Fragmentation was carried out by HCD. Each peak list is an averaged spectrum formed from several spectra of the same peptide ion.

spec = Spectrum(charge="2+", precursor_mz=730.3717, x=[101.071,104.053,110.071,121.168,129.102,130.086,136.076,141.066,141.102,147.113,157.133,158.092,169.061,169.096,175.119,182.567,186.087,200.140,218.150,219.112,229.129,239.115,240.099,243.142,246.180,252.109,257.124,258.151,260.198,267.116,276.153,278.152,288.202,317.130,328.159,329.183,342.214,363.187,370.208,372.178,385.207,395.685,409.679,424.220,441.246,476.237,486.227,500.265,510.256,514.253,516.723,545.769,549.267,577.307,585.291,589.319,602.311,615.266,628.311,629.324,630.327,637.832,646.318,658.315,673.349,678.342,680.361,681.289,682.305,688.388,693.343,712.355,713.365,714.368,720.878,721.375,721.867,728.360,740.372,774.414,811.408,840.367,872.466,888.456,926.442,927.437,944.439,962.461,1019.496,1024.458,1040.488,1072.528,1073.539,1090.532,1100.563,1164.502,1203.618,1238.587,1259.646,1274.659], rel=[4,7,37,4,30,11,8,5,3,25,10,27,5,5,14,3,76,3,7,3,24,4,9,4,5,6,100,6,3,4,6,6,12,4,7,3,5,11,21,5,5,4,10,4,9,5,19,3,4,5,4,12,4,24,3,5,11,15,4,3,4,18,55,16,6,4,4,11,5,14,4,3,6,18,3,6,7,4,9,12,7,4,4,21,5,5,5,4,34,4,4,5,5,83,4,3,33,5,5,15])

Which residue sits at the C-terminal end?
K, that is, lysine.

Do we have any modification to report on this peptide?
No reportable modification.

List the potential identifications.
NAAIAMNKPWSEK, very high

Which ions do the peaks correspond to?
- 147.113: y1
- 276.153: y2
- 363.187: y3
- 549.267: y4
- 646.318: y5
- 774.414: y6
- 888.456: y7
- 1019.496: y8
- 510.256: y8^2
- 1090.532: y9
- 545.769: y9^2
- 1203.618: y10
- 602.311: y10^2
- 1274.659: y11
- 637.832: y11^2
- 673.349: y12^2
- 186.087: b2
- 257.124: b3
- 370.208: b4
- 441.246: b5
- 129.102: y1-18
- 130.086: y1-17
- 628.311: y5-18
- 1072.528: y9-18
- 169.061: b2-17
- 239.115: b3-18
- 240.099: b3-17
- 424.220: b5-17
- 158.092: a2
- 229.129: a3
- 342.214: a4
- 243.142: internal-NK
- 317.130: internal-AMN
- 104.053: Imm-M
- 629.324: y5-18+i
- 1073.539: y9-18+i

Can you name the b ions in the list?
b2, b3, b4 and b5.